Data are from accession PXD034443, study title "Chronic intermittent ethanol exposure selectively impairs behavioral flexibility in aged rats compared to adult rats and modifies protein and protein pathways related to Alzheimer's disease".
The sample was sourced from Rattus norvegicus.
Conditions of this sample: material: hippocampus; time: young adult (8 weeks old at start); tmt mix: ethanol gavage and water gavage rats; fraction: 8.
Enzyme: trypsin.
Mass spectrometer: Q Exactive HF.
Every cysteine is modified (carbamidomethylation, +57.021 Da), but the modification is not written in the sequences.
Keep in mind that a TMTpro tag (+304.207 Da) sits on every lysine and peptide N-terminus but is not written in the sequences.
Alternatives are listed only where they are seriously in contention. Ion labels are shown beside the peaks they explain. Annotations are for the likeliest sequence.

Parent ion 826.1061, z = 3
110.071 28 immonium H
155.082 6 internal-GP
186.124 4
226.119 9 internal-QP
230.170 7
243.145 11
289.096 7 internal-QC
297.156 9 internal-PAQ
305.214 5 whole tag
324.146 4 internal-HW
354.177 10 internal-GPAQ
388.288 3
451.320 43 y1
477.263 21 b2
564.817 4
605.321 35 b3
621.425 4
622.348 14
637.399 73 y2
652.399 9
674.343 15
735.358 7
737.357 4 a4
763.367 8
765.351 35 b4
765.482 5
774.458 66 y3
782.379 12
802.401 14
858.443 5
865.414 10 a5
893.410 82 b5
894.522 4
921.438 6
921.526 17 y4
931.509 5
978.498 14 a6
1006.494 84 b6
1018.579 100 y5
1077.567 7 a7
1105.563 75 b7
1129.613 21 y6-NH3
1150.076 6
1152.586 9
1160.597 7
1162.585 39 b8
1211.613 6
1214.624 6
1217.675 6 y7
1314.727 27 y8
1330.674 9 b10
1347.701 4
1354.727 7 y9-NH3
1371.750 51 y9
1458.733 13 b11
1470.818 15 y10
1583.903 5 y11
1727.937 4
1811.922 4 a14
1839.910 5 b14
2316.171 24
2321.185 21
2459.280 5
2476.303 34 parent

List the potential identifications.
1) GDQCQLVGPAQPFHWK (prob. 0.99)

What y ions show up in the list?
y1, y2, y3, y4, y5, y7, y8, y9, y10 and y11.

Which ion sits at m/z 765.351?
The ion observed at m/z 765.351 is b4. It represents the first 4 residues (GDQC), charge 1+.